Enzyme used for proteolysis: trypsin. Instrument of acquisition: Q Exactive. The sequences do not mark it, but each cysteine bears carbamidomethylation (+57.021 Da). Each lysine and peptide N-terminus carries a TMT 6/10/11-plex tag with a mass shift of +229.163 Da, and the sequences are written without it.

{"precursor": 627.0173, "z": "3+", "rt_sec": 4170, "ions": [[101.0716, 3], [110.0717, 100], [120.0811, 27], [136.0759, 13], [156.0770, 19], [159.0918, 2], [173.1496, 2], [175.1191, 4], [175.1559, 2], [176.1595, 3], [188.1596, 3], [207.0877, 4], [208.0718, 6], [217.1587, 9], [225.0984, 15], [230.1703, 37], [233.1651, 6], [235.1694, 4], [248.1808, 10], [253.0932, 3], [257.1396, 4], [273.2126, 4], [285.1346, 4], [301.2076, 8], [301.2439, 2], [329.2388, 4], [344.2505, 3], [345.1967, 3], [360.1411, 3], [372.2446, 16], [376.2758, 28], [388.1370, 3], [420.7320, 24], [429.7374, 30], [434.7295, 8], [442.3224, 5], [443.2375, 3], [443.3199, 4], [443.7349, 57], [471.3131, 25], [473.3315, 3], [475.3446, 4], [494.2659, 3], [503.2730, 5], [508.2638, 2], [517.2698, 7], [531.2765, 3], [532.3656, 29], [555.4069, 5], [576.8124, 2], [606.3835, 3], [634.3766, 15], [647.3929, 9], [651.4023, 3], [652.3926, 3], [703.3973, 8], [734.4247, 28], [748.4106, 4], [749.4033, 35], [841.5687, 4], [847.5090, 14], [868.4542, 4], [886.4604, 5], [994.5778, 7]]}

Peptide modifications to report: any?
None to report.

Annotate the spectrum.
376.2758: y1
475.3446: y2
532.3656: y3
647.3929: y4
734.4247: y5
847.5090: y6
994.5778: y7
503.2730: y11^3+
301.2076: b1
372.2446: b2
471.3131: b3
634.3766: b4
868.4542: b6-NH3
434.7295: b6-NH3^2+
508.2638: b7-NH3^2+
273.2126: a1
344.2505: a2
443.3199: a3
606.3835: a4
257.1396: internal-HF-CO
285.1346: internal-HF
110.0717: imm(H)
120.0811: imm(F)
136.0759: imm(Y)
230.1703: whole tag

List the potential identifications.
{"AAVYNHFISDGVK": "good"}